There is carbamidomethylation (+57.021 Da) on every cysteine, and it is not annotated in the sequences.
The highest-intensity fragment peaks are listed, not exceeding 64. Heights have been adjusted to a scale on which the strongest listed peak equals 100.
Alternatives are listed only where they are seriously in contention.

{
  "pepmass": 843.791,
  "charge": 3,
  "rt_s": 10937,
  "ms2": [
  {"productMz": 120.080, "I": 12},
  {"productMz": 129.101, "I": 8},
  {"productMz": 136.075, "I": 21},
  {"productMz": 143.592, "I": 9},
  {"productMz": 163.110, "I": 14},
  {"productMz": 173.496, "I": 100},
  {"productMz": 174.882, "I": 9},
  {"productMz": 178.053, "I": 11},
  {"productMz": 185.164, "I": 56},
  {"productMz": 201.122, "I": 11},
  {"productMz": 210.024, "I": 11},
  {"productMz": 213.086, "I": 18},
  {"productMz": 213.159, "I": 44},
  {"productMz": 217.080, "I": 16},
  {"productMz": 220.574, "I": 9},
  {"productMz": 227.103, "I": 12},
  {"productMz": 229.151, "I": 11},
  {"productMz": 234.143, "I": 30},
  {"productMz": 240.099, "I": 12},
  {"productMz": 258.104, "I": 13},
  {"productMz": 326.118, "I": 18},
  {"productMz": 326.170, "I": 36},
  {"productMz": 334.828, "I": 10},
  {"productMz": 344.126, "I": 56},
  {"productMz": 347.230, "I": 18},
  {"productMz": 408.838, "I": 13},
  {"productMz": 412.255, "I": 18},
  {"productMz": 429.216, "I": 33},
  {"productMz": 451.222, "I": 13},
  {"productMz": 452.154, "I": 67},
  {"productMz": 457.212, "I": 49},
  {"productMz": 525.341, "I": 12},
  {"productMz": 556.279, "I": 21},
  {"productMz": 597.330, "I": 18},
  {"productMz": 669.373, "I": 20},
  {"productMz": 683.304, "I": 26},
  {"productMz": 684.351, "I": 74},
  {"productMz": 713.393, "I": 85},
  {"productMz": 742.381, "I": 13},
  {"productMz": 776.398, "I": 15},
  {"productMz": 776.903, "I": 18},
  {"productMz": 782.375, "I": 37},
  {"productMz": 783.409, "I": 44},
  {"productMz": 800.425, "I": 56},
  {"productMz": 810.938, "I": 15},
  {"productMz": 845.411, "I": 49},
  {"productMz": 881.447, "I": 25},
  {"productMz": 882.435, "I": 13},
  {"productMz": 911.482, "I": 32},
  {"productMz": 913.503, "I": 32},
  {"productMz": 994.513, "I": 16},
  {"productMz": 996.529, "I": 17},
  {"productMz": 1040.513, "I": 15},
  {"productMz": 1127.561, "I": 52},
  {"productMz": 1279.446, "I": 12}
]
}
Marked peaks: 713.393 -> y7+, 800.425 -> y8+ +S, 913.503 -> y9+ +L, 213.159 -> b2+ +LV, 412.255 -> b4+ +QA, 525.341 -> b5+ +I, 185.164 -> a2+, 136.075 -> Imm-Y
Proposed sequence: LVQAIQATAETVYDILSPASPVSR - good
Calculated mass: 2528.3486 Da | Bond coverage: 6 of 23 | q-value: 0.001 | Protein: Autophagy-related protein 2 homolog A (Atg2a, Q6P4T0) | Location: 1780-1803 | Observed mass: 2528.351 Da | Stretches of unproven order: L1-V2, Q3-A4, Q6-I15, P18-R24

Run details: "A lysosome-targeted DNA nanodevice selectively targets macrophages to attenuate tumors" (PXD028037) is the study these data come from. The origin of the sample is Mus musculus. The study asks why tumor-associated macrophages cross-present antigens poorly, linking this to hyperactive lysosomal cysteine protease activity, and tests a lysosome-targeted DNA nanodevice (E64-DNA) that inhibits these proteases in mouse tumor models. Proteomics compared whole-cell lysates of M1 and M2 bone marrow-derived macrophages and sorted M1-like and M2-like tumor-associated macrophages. The proteins had been digested by trypsin. Recorded with HCD fragmentation (instrument: Orbitrap Fusion Lumos).